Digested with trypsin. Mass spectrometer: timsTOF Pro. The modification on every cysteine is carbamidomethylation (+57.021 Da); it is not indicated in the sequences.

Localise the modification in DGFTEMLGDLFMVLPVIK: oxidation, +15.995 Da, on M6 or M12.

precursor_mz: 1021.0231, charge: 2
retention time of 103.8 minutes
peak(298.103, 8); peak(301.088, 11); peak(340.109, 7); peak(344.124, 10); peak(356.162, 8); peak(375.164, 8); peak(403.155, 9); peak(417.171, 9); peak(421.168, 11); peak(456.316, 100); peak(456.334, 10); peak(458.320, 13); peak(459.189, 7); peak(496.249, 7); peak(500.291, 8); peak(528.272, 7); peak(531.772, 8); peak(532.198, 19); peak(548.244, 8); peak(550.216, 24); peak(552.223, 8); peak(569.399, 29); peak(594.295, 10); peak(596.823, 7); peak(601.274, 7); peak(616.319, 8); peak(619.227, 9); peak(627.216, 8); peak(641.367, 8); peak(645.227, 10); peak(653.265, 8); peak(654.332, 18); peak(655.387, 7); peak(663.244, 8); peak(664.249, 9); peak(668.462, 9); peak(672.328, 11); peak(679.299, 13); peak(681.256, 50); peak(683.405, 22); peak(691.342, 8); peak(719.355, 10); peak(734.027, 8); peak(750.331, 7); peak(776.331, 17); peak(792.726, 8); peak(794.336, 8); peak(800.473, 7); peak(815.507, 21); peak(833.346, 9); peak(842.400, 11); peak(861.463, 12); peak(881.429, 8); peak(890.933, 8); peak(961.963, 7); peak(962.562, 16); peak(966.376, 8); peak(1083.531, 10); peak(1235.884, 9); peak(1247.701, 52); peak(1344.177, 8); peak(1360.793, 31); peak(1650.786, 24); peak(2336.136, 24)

Modified at M12: DGFTEMLGDLFM[Oxidation]VLPVIK. For b6 at 681.256, y11 at 1247.701 and y12 at 1360.793, M12 gives a match and placement on M6 gives none.

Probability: 0.99
Peak identities:
456.316 y4
569.399 y5
668.462 y6
815.507 y7
962.562 y8
1247.701 y11
1360.793 y12
861.463 y15(2+)
421.168 b4
550.216 b5
681.256 b6
794.336 b7
966.376 b9
403.155 b4-18
532.198 b5-18
663.244 b6-18
776.331 b7-18
833.346 b8-18